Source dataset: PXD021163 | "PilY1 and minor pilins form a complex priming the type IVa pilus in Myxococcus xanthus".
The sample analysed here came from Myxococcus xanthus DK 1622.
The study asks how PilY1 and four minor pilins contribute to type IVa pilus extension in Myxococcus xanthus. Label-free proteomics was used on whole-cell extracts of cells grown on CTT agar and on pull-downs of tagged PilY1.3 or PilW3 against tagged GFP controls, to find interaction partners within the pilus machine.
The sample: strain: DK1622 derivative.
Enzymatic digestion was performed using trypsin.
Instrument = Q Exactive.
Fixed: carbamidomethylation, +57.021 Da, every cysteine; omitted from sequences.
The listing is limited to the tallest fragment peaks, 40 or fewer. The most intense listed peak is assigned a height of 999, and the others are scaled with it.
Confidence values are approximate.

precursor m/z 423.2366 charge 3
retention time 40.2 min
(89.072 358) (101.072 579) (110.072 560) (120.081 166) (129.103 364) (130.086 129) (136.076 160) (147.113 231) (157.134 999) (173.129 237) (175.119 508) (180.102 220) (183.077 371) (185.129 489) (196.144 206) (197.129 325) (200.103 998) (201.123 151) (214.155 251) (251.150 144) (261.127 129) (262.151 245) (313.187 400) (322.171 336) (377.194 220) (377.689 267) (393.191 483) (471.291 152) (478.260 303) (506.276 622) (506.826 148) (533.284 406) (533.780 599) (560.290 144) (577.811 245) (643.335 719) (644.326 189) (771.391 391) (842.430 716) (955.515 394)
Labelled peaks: 175.119 = y1 | 262.151 = y2 | 393.191 = y3 | 506.276 = y4 | 643.335 = y5 | 322.171 = y5^2 | 771.391 = y6 | 842.430 = y7 | 955.515 = y8 | 478.260 = y8^2 | 577.811 = y10^2 | 185.129 = b2 | 313.187 = b3 | 377.194 = y6-18^2 | 377.689 = y6-17^2 | 533.284 = y9-18^2 | 533.780 = y9-17^2 | 157.134 = a2 | 200.103 = int AQ | 251.150 = int HL | 101.072 = Q immonium | 110.072 = H immonium
Possible peptides:
* IAQLAQHLMSR | 99%
Elemental formula: C54H94N18O15S
Monoisotopic mass: 1266.6867 Da
Intensity explained: 73%
Cleavages seen: 10 of 10
Taxon: Myxococcus xanthus
Observed mass: 1266.688 Da
Stretches of unproven order: none